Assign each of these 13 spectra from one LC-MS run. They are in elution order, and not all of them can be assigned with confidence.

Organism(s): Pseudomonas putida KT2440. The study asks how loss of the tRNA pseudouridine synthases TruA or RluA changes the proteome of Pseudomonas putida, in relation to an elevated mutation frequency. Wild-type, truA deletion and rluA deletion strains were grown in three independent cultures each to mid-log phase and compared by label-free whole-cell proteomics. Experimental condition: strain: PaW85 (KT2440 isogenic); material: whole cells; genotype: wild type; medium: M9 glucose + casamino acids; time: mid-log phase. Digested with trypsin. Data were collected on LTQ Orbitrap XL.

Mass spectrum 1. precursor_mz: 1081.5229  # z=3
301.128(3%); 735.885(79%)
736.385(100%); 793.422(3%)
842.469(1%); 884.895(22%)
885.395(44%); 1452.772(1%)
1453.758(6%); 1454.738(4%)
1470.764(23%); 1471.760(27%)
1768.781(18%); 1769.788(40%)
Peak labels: no ion series assigned
Ranking: no confident match

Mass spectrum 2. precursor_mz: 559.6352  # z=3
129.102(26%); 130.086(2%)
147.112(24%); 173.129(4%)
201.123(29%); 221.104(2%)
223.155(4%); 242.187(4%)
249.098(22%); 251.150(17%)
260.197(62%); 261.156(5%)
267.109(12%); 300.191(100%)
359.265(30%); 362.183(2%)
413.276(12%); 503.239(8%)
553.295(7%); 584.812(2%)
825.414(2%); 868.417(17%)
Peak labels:
y1-H2O	129.10
y1-NH3	130.09
y1	147.11
b2-H2O	249.10
y2	261.16
b2	267.11
b3-H2O	362.18
p-H2O+++	553.30
y10++	584.81
y7	825.41
Ranking:
- EHLKPFVEQGHINK at M+1 (fairly confident, 90%)

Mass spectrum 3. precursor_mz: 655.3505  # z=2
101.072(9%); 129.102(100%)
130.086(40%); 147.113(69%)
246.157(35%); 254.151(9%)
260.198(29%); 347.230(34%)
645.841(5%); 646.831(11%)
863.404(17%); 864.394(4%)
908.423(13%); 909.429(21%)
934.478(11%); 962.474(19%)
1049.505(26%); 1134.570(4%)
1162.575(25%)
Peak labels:
Q immonium	101.07
y1-H2O	129.10
y1-NH3	130.09
y1	147.11
y2	260.20
y3	347.23
p-H2O++	645.84
b7	863.40
a8	934.48
b8	962.47
b9	1049.51
Ranking:
- GREYQTQVSLK at M+1 (fairly confident, 90%)

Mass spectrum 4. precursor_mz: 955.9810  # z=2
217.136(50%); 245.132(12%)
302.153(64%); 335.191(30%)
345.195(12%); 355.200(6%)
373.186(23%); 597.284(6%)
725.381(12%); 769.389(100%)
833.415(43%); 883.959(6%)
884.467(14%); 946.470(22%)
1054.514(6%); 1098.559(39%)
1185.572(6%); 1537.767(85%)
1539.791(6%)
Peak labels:
a2	217.14
b2	245.13
b3	302.15
y3	335.19
a4	345.20
b4	373.19
y5	597.28
y6	725.38
y13++	769.39
y15++	833.42
p-H2O++	946.47
b11	1185.57
y13	1537.77
Ranking:
- MIGAPEKETEVKFDTSK at M+1 (fairly confident, 90%)

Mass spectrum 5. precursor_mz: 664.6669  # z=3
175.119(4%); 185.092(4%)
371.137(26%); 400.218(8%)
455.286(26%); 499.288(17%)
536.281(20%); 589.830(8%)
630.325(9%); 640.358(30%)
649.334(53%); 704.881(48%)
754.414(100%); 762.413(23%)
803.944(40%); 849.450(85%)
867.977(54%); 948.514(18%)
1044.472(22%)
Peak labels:
b4	400.22
b5	499.29
b6	630.33
y6	649.33
y7	762.41
y8	849.45
y9	948.51
b11	1044.47
Ranking:
- N(+0.98)GKVVMGGDGQVSLGNTVMK (fairly confident, 85%)

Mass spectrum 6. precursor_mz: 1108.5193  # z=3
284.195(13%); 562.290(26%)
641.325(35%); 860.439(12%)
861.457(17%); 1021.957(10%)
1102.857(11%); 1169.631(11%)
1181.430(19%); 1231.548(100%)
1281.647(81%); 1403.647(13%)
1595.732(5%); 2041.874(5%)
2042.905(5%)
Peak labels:
b3	284.20
y5	562.29
y12++	641.33
b8	861.46
y22++	1231.55
y12	1281.65
b18	2041.87
Ranking:
- GLLAYTELPHASC(+57.02)DFNHDPHSAIVDASQTR at M+1 (tentative, 55%)

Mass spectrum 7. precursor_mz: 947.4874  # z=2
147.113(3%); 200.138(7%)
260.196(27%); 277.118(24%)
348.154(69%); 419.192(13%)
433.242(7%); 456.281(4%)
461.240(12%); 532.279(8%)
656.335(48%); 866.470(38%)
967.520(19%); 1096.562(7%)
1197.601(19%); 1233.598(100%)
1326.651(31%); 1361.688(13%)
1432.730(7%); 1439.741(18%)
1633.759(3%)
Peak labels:
y1	147.11
internal AK	200.14
y2	260.20
b2	277.12
b3	348.15
a4	433.24
b4	461.24
b5	532.28
y11	1233.60
y12	1361.69
y13	1432.73
b15	1633.76
Ranking:
- FEALAKPELFEGDADLK at M+1 (fairly confident, 90%)

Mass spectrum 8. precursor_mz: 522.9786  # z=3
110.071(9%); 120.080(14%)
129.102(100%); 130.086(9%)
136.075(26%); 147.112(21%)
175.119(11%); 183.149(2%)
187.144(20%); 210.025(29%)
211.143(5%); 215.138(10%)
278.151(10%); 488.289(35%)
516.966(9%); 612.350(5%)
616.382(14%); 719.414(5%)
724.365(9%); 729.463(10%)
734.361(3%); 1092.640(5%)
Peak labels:
y1-H2O	129.10
y1-NH3	130.09
Y immonium	136.08
y1	147.11
internal PI-CO	183.15
internal TI-CO	187.14
internal PI	211.14
internal TI	215.14
y2	278.15
y4	488.29
p-NH3+++	516.97
y10++	612.35
y5	616.38
y12++	719.41
b6	724.37
y6	729.46
y9	1092.64
Ranking:
- KTIMSYLLKPIMK at M+1 (confident, 99%)

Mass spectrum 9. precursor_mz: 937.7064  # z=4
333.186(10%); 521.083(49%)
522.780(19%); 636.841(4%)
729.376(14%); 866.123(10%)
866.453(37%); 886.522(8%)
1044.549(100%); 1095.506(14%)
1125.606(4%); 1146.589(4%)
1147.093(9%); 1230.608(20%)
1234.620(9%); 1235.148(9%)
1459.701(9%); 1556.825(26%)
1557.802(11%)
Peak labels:
y3	333.19
y10++	522.78
b12++	636.84
b15++	729.38
y10	1044.55
y21++	1095.51
b11	1125.61
y12	1230.61
y14	1459.70
b16	1556.83
Ranking:
- QALREVGSVGQFAGGVPAMC(+57.02)DGVTQGEPGMELAIASR at M+2 (tentative, 40%)
- QALRDIGSVGQFAGGVPAMC(+57.02)DGVTQGEPGMELAIASR at M+2 (doubtful, 15%)

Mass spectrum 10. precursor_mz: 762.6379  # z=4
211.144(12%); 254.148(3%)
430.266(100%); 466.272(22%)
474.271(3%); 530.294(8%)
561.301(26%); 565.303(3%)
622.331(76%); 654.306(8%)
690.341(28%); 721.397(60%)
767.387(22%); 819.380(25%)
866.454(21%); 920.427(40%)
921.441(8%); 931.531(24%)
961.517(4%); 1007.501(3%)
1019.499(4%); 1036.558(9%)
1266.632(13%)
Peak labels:
y9++	466.27
y5	565.30
y6	622.33
y7	721.40
y9	931.53
Ranking:
- GGDLSEASFWTGLRPATPDGTPIVGATAFR (tentative, 55%)

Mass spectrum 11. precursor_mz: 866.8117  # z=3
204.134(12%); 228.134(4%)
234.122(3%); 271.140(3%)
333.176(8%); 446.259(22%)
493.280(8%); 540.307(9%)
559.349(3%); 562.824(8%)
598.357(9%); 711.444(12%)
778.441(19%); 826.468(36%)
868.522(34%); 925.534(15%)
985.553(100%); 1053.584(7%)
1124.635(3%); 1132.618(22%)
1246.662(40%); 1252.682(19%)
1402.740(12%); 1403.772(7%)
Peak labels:
y2	204.13
internal VQ	228.13
internal QAA	271.14
y3	333.18
y4	446.26
y9++	493.28
y5	559.35
b10++	562.82
b5	598.36
b6	711.44
b7	826.47
b8	925.53
y9	985.55
b9	1053.58
b10	1124.64
y10	1132.62
y11	1246.66
b12	1252.68
y13	1402.74
Ranking:
- KNEILLDVQAAGVNFPDTLIIEGK at M+1 (confident, 99%)

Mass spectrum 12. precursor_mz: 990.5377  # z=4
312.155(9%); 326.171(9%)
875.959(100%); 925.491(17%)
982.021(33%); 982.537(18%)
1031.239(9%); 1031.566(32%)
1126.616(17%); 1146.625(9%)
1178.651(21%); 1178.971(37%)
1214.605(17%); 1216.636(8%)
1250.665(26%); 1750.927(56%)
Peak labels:
internal PDV	312.16
b3	326.17
y15++	875.96
y16++	925.49
y17++	982.02
y10	1146.63
y32+++	1178.65
y15	1750.93
Ranking:
- LPDVSAVADFREPIVTATILVPQEHLGNVITLC(+57.02)IEK at M+1 (tentative, 60%)

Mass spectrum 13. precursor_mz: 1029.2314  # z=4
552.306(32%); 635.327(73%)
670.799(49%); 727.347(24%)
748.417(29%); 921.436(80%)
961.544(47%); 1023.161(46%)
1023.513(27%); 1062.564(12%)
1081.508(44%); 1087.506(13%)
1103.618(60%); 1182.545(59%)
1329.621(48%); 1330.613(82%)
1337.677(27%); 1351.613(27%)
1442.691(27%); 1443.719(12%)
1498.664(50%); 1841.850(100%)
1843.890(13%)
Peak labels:
b13++	670.80
b14++	727.35
y16++	921.44
y24++	1330.61
y12	1351.61
y13	1498.66
y16	1841.85
b35++	1843.89
Ranking:
- DNKHSVGSGMQQALGYAEALDVPFVFSSNGDGFLFHDR at M+1 (tentative, 55%)